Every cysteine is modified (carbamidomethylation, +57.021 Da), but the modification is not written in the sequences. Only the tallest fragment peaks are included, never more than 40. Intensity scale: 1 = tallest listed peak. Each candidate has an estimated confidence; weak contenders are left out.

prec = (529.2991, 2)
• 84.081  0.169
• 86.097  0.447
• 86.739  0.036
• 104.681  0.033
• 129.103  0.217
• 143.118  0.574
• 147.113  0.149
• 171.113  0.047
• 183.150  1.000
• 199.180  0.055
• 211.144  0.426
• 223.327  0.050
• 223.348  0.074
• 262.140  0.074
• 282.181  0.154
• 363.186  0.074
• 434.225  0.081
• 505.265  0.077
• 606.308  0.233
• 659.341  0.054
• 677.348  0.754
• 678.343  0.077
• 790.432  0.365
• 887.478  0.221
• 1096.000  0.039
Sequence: GIPLATAATDK
ID confidence: 99%
Precursor error: +2.0 ppm; Matched intensity: 93%; Bond coverage: 9 of 10; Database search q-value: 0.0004; Measured neutral mass: 1056.584 Da
Explained peaks:
int IP-CO 183.150
y(7) 677.348
a(2) 143.118
imm L/I 86.097
int IP 211.144
y(8) 790.432
y(6) 606.308
y(9) 887.478
y(1)-H2O 129.103
imm K-NH3 84.081
int PLA 282.181
y(1) 147.113
y(4) 434.225
y(5) 505.265
y(2) 262.140
y(3) 363.186
y(7)-H2O 659.341
b(2) 171.113

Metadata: Biological source: Sordaria macrospora. Sample conditions: genotype: wild type; medium: SWG medium. The peptides result from digestion with trypsin. Setup: Q Exactive HF, HCD.